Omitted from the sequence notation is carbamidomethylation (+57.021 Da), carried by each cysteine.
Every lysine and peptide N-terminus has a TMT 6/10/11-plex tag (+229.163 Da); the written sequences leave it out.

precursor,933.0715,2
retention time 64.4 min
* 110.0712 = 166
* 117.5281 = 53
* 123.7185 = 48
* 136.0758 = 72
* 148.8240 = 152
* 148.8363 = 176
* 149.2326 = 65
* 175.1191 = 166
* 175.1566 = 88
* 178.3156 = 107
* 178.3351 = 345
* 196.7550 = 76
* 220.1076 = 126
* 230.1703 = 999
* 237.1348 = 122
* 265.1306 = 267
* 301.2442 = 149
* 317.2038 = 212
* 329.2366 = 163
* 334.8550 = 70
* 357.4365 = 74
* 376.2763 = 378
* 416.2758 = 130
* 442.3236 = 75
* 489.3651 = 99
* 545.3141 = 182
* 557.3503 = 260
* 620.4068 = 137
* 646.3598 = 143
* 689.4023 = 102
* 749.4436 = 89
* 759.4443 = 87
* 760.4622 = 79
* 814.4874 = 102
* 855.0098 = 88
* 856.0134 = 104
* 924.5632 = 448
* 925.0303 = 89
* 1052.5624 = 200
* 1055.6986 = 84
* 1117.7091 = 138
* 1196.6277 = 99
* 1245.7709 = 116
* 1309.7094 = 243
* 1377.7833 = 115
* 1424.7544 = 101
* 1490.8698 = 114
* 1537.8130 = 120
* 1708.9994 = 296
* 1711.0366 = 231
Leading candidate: SVETLKEMIK
ID confidence: 99%
PTMs: only the fixed ones | Formula: C75[13C]12H152N15[15N]3O23S | Precursor error: -1.5 ppm | Share of listed intensity explained: 36% | Protein: Pyruvate kinase PKM (PKM, P14618) | Neutral mass: 1864.128 Da
Peaks accounted for:
y1	376.2763
y2	489.3651
y3	620.4068
y4	749.4436
b1	317.2038
b2	416.2758
b3	545.3141
b4	646.3598
b5	759.4443
precursor-NH3++	924.5632
whole tag	230.1703

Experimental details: Sample source (organism): Homo sapiens. Conditions of this sample: material: cultured cells. Proteins were cut into peptides with trypsin. Recorded with HCD fragmentation (instrument: Orbitrap Fusion Lumos).